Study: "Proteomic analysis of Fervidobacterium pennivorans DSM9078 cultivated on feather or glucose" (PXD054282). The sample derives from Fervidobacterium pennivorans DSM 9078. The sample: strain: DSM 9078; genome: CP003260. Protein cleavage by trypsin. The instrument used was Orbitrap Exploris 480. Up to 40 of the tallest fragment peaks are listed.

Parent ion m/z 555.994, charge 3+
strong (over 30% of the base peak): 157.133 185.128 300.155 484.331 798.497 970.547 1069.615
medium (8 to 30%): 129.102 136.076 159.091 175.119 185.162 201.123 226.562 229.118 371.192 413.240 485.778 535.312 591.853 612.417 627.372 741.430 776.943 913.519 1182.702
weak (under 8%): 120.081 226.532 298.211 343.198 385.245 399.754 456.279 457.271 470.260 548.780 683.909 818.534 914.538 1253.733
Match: IADLAIVGDWKPIVR 99%
Chemical formula: C78H128N20O20
Monoisotopic mass: 1664.9614 Da
Intensity explained: 90%
Organism: Fervidobacterium pennivorans
Residues the ladder does not order: P12-V14
Assignments:
| m/z | ion |
|---|---|
| 157.13 | a2 |
| 159.09 | imm(W) |
| 175.12 | y1 |
| 185.13 | b2 |
| 201.12 | internal-DL-CO |
| 229.12 | internal-DL |
| 298.21 | internal-LAI |
| 300.16 | b3 |
| 371.19 | internal-ADLA |
| 385.25 | a4 |
| 399.75 | y6++ |
| 413.24 | b4 |
| 456.28 | y12+++ |
| 457.27 | y7++ |
| 484.33 | y4 |
| 485.78 | y8++ |
| 535.31 | y9++ |
| 591.85 | y10++ |
| 612.42 | y5 |
| 627.37 | y11++ |
| 683.91 | y12++ |
| 741.43 | y13++ |
| 776.94 | y14++ |
| 798.50 | y6 |
| 913.52 | y7 |
| 970.55 | y8 |
| 1069.62 | y9 |
| 1182.70 | y10 |
| 1253.73 | y11 |